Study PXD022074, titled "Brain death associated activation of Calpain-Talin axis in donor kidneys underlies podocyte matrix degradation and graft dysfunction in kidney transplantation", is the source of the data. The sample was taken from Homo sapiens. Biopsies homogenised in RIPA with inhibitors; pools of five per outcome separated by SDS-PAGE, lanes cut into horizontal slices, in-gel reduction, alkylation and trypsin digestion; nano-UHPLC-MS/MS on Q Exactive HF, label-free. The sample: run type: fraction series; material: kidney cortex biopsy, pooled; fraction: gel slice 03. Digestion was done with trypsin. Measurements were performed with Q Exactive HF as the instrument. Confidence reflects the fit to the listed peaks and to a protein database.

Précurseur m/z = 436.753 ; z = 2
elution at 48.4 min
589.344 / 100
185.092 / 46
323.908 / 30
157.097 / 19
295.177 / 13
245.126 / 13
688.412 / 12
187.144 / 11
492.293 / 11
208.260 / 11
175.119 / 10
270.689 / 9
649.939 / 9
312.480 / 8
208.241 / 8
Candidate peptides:
1) SPVPFLGR, 99%
Bond coverage: 4 of 7
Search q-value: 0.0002
Protein: Sarcosine dehydrogenase, mitochondrial (SARDH, Q9UL12)
Order taken from the database: S1-P2, F5-G7
Peak annotations: y5+ 589.344 | b2+ 185.092 | a2+ 157.097 | y5++ 295.177 | int PF 245.126 | y6+ 688.412 | y4+ 492.293 | y1+ 175.119